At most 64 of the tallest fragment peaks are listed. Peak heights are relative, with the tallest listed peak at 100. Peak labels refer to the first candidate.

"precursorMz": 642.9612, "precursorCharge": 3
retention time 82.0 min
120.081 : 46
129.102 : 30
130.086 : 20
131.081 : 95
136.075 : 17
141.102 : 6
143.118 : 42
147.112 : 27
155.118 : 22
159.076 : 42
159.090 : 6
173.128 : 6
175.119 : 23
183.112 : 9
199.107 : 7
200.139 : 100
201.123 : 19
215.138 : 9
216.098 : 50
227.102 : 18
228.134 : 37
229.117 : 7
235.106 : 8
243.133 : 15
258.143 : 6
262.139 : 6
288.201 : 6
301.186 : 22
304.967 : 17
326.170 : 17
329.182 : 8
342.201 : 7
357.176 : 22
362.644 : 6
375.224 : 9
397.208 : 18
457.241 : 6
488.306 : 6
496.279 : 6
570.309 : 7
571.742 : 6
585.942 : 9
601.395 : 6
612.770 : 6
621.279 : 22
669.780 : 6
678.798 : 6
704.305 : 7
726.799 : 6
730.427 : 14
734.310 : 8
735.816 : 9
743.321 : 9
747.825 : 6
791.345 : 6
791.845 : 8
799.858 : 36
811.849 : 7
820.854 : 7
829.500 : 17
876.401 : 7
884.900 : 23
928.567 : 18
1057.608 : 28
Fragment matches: 147.112 y1 | 571.742 y10^2 | 621.279 y11^2 | 678.798 y12^2 | 743.321 y13^2 | 799.858 y14^2 | 884.900 y16^2 | 159.076 b2 | 216.098 b3 | 329.182 b4 | 129.102 y1-H2O | 130.086 y1-NH3 | 258.143 y2-H2O | 612.770 y11-NH3^2 | 669.780 y12-H2O^2 | 734.310 y13-H2O^2 | 791.345 y14-NH3^2 | 876.401 y16-NH3^2 | 131.081 a2 | 301.186 a4 | 791.845 y14-NH3^2 M+1
Best match: SAGIIEDVGGEVQNMLEK + a calcium ion in place of two protons (+37.947 Da) (site open) [0.40]
Observed mass: 1925.862 Da

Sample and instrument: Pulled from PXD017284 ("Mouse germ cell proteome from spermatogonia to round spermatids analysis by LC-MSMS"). Taxonomy: Mus musculus. Conditions of this sample: material: male germ cells; time: round spermatids; fraction: fraction 1. Cleaved with trypsin. Tandem mass spectra were obtained on Q Exactive HF by means of HCD fragmentation.